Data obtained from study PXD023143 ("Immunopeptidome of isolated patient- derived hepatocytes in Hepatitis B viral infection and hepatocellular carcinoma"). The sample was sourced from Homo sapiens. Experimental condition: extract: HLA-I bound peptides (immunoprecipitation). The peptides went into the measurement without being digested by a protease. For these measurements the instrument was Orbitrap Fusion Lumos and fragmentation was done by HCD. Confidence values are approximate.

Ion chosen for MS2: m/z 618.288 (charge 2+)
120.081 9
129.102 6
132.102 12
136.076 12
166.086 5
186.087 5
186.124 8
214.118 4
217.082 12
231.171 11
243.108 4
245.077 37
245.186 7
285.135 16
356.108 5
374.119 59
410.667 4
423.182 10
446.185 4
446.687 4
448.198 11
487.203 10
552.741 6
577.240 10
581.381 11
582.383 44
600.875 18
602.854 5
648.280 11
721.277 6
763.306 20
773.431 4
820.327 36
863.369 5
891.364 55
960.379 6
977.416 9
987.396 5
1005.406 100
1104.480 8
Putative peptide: FHYEADGANVL
Estimated probability: 99%
Molecular formula: C56H78N14O18; Calculated mass: 1234.5619 Da; Explained intensity: 60%; Bonds covered: 9 of 10; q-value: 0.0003; Protein: Integrin beta-4 (ITGB4, P16144); Taxon: Homo sapiens; Precursor neutral mass: 1234.561 Da
Assignments: 1005.41 b9, 891.36 b8, 820.33 b7, 763.31 b6, 285.14 b2, 136.08 imm Y, 132.10 y1, 648.28 b5, 231.17 y2, 448.20 b3, 577.24 b4, 977.42 a9, 120.08 imm F, 186.12 internal NV-CO, 1104.48 b10, 552.74 b10²⁺, 186.09 internal AN, 987.40 b9-H2O, 863.37 a8, 446.69 b8²⁺ isotope, 243.11 internal GAN, 446.19 b8²⁺, 410.67 b7²⁺, 214.12 internal NV